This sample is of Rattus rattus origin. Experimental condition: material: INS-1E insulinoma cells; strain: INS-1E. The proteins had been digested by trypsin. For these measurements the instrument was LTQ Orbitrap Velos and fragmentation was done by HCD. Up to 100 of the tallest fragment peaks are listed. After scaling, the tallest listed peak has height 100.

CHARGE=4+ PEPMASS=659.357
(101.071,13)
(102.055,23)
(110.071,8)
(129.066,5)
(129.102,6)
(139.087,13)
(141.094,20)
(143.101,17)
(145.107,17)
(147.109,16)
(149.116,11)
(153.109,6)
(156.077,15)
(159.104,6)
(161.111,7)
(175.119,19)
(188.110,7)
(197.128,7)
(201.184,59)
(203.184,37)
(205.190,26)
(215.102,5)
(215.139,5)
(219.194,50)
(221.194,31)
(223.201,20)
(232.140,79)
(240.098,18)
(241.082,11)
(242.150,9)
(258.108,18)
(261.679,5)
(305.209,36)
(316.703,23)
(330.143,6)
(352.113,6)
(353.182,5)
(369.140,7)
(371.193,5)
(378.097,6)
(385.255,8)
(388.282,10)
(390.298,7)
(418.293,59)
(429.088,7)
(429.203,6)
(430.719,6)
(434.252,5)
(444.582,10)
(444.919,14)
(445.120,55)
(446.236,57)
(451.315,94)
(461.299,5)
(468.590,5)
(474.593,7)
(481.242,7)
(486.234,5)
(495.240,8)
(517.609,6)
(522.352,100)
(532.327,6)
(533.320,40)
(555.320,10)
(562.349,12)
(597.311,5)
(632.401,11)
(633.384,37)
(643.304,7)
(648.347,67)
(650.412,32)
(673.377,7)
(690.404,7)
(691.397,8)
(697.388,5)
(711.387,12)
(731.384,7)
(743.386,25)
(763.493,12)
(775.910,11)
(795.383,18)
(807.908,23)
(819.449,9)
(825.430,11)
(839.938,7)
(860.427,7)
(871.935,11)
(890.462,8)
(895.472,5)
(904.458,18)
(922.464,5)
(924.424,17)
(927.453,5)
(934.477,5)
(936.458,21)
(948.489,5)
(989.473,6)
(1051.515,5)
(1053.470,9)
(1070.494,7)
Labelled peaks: 451.315 y(1); 522.352 y(2); 261.679 y(2)++; 650.412 y(3); 763.493 y(4); 418.293 b(1); 533.320 b(2); 648.347 b(3); 795.383 b(4); 924.424 b(5); 1053.470 b(6); 743.386 b(7)++; 807.908 b(8)++; 871.935 b(9)++; 936.458 b(10)++; 632.401 y(3)-H2O; 633.384 y(3)-NH3; 731.384 b(4)-CH4SO; 860.427 b(5)-CH4SO; 989.473 b(6)-CH4SO; 927.453 b(10)-H2O++; 390.298 a(1); 353.182 int(QEL-H2O); 371.193 int(QEL); 378.097 int(DDM[Oxidation]); 673.377 int(EEK[iTRAQ8plex]-H2O); 690.404 int(K[iTRAQ8plex]EQ); 691.397 int(EEK[iTRAQ8plex]); 819.449 int(EK[iTRAQ8plex]EQ); 101.071 immonium Q; 102.055 immonium E; 305.209 whole tag
Match: [iTRAQ8plex]-IDDM[Oxidation]EEK[iTRAQ8plex]EQELQAK[iTRAQ8plex] - very strong, 99%
Mods: an iTRAQ 8-plex tag on the N-terminus, oxidation on M4, an iTRAQ 8-plex tag on K7 and an iTRAQ 8-plex tag on K14 | Theoretical neutral mass: 2633.3986 Da | Matched intensity: 44% | Backbone bonds with an ion: 13 of 13 | Order not fixed by the main ion series: none